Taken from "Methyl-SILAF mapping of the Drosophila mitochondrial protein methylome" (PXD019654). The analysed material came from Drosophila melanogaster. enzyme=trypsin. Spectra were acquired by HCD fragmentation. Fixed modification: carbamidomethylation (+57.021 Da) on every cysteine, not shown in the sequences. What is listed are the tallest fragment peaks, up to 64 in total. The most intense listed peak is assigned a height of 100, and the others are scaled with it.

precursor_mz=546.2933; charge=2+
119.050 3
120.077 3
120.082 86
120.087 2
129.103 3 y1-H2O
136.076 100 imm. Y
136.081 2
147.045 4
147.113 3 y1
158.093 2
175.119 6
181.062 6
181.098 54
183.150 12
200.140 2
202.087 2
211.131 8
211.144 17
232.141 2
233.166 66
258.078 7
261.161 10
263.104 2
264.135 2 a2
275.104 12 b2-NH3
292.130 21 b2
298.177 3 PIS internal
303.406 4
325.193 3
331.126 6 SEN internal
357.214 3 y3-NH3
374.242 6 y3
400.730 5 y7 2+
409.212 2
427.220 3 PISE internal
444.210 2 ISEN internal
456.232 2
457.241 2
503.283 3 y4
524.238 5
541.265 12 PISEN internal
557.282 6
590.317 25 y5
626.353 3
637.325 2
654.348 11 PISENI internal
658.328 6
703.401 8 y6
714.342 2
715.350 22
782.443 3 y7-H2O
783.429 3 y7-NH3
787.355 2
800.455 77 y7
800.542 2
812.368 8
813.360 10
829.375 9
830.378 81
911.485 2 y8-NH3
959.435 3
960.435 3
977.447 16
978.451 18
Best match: YQPISENIK (0.99)
Theoretical neutral mass: 1090.5659 Da
Mass error: +5.6 ppm
Bond coverage: 6 of 8
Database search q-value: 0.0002
Protein: Multifunctional fusion protein (P5CDh1, Q8T3P0)
Organism: Drosophila melanogaster
Precursor neutral mass: 1090.572 Da
Order not fixed by the main ion series: Y1-Q2, N7-I8